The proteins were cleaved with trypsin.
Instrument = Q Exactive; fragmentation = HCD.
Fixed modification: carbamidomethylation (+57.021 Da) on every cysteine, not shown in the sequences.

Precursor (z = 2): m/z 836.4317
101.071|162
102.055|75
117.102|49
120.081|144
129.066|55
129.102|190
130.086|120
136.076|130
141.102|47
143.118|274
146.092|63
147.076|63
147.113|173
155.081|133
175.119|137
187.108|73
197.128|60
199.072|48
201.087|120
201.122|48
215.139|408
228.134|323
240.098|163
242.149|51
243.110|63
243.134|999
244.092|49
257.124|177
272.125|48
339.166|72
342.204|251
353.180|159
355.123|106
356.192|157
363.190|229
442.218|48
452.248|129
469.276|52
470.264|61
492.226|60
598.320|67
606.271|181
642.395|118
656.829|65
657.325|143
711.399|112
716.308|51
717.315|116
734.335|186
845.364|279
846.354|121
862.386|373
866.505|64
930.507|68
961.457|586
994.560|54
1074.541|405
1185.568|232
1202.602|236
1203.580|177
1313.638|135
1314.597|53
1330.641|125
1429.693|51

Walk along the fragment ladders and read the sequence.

With m/z 836.4317 and charge 2+, the precursor has a neutral mass of 1670.849 Da.

Series: y; read from: C-terminus; start: water plus a proton (19.018):
y1 147.113: +128.095 = K
y3 363.190: +216.077 = possibly D + T, or E + S (order not shown)
y4 492.226: +129.036 = E
y5 606.271: +114.045 = N
y6 734.335: +128.064 = Q
y7 862.386: +128.051 = Q
y8 961.457: +99.071 = V
y9 1074.541: +113.084 = L/I
y10 1202.602: +128.061 = Q
y11 1330.641: +128.039 = Q
Step from the final y ion to the whole peptide (MH+): 341.22 = residues not identified by this step

For the b series, read from the N-terminus and start from a proton (1.007):
b2 243.134: +242.127 = possibly E + L/I, or K + N (order not shown)
b3 342.204: +99.070 = V
b4 470.264: +128.060 = Q
b5 598.320: +128.056 = Q
b6 711.399: +113.079 = L/I

Sequence with mass gaps: {242.127}VQQLVQQNE{216.077}K. Any L could be I.

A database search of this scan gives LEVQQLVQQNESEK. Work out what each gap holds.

242.127 = LE (calculated 242.127)
216.077 = SE (calculated 216.075)
The whole peptide comes to 1670.848 Da, against 1670.849 measured.

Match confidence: 99%
Explained peaks: y1 = 147.113; y3 = 363.190; y4 = 492.226; y5 = 606.271; y6 = 734.335; y7 = 862.386; y8 = 961.457; y9 = 1074.541; y10 = 1202.602; y11 = 1330.641; b2 = 243.134; b3 = 342.204; b4 = 470.264; b5 = 598.320; b6 = 711.399; y1-H2O = 129.102; y1-NH3 = 130.086; y6-H2O = 716.308; y6-NH3 = 717.315; y7-NH3 = 845.364; y10-NH3 = 1185.568; y11-NH3 = 1313.638; y11-H2O 2+ = 656.829; y11-NH3 2+ = 657.325; b4-H2O = 452.248; a2 = 215.139; int(VQ) = 228.134; int(QL) = 242.149; int(QN) = 243.110; int(NE) = 244.092; int(QQ) = 257.124; int(VQQ) = 356.192; int(VQQL) = 469.276; imm(Q) = 101.071; imm(E) = 102.055